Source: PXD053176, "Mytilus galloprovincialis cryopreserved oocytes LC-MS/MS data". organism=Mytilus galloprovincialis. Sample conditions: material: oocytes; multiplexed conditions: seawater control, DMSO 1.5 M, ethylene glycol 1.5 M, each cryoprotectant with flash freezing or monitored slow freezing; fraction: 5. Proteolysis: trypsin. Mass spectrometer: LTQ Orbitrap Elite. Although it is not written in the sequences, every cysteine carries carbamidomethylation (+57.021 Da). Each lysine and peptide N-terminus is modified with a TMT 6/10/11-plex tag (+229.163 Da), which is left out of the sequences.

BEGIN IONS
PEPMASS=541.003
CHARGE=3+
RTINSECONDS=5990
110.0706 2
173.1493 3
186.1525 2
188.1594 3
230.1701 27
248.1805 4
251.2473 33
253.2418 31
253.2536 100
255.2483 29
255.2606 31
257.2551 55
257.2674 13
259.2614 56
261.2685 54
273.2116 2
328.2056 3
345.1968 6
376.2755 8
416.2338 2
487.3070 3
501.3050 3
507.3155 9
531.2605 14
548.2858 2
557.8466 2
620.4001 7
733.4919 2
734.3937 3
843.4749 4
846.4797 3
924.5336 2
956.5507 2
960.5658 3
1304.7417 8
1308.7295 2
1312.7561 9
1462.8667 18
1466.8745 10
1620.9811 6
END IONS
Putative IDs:
- DADKLIMK (prob. 90%)
Taxon: Mytilus galloprovincialis
Observed mass: 1619.987 Da
Order not shown by the fragments: K4-L5
Matched peaks: y(1) at 376.2755, y(2) at 507.3155, y(3) at 620.4001, b(1) at 345.1968, b(2) at 416.2338, b(3) at 531.2605, b(5)(2+) at 501.3050, b(6)(2+) at 557.8466, cleaved tag at 230.1701